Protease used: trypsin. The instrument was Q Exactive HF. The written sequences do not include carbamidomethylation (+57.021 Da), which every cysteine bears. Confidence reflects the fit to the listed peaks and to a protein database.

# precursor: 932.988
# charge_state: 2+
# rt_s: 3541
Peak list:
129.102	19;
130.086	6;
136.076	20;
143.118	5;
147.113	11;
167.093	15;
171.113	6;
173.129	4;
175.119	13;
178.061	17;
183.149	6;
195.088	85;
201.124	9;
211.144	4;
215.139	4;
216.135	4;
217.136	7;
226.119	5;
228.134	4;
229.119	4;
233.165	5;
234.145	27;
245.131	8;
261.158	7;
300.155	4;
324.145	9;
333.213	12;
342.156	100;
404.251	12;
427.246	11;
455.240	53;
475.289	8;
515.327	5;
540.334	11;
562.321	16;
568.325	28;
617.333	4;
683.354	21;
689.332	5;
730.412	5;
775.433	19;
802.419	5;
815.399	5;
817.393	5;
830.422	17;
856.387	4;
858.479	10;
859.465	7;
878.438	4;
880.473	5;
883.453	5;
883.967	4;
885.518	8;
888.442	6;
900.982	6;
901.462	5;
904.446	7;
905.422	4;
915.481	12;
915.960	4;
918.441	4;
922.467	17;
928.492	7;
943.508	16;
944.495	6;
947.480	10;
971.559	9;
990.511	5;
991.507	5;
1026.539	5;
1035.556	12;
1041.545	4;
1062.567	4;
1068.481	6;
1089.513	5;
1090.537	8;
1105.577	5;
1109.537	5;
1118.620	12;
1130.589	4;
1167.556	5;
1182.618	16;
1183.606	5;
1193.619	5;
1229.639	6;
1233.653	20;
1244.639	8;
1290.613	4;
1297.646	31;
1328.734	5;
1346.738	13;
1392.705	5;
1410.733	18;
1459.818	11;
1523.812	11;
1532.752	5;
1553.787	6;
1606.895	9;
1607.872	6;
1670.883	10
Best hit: GHFLLDFLM[Oxidation]GGVSAAVSK
Assignment confidence: weak
Alternative assignments: GHFLIDFLM[Oxidation]GGVSAAVSK (weak)
The sequence fits with Ile and with Leu.
Measured neutral mass: 1863.961 Da
Marked peaks under the best match:
m/z 147.11: y_1 +K
m/z 234.15: y_2 +S
m/z 333.21: y_3 +V
m/z 404.25: y_4 +A
m/z 475.29: y_5 +A
m/z 562.32: y_6 +S
m/z 775.43: y_9 +GGV
m/z 922.47: y_10 +M[Oxidation]
m/z 1035.56: y_11 +L
m/z 1182.62: y_12 +F
m/z 1297.65: y_13 +D
m/z 1410.73: y_14 +L
m/z 1523.81: y_15 +L
m/z 1670.88: y_16 +F
m/z 195.09: b_2 +GH
m/z 342.16: b_3 +F
m/z 455.24: b_4 +L
m/z 568.33: b_5 +L
m/z 683.35: b_6 +D
m/z 830.42: b_7 +F
m/z 943.51: b_8 +L
m/z 1090.54: b_9 +M[Oxidation]
m/z 1532.75: b_15
m/z 129.10: y_1-18
m/z 130.09: y_1-17
m/z 216.14: y_2-18
m/z 971.56: y_11-64
m/z 1118.62: y_12-64
m/z 1233.65: y_13-64
m/z 1346.74: y_14-64
m/z 1459.82: y_15-64
m/z 1606.90: y_16-64
m/z 324.15: b_3-18
m/z 1026.54: b_9-64
m/z 167.09: a_2
m/z 427.25: a_4
m/z 900.98: precursor-64^2
m/z 143.12: internal AV-28
m/z 171.11: internal AV
m/z 201.12: internal LD-28
m/z 229.12: internal LD